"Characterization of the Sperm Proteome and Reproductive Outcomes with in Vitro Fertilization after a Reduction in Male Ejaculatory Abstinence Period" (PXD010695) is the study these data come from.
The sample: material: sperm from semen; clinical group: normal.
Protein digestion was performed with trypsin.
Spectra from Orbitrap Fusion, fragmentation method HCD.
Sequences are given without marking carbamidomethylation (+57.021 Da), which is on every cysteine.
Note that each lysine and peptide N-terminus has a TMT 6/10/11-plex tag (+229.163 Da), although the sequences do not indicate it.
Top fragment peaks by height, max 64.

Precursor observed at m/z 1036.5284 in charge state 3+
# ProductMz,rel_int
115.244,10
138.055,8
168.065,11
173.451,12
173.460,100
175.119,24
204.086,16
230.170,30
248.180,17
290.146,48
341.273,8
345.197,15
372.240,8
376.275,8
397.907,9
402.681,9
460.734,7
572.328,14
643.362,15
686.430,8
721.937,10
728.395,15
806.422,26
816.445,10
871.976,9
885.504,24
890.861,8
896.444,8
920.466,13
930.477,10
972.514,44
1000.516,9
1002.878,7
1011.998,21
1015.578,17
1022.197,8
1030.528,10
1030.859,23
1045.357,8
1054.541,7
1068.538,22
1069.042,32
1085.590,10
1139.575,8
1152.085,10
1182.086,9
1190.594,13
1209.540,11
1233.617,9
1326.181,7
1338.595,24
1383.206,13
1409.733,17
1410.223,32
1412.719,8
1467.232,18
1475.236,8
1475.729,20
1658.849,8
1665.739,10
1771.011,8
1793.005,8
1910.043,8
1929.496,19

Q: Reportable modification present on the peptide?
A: No, there is none to report.

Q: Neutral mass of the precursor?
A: 3106.563 Da, from (m/z − 1.00728) × 3.

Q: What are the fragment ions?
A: 290.146 = y2; 972.514 = y8; 1069.042 = b14++ iso1; 230.170 = cleaved tag; 806.422 = b5; 885.504 = y13++; 175.119 = y1; 1338.595 = b9; 1030.859 = parent-NH3+++; 1068.538 = b14++; 1011.998 = b13++; 1467.232 = b21++; 1409.733 = b20++; 345.197 = b1; 728.395 = y6; 643.362 = b4; 572.328 = b3; 920.466 = b6; 1190.594 = b16++; 1209.540 = b8; 1665.739 = b12; 1085.590 = y9; 1030.528 = parent-H2O+++; 721.937 = y10++; 1182.086 = b16-NH3++

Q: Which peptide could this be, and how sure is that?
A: DINAYNCEEPTEKLPFPIIDDR - firm

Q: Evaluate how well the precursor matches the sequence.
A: Compared with the calculated m/z (1036.5302), the error amounts to -1.7 ppm.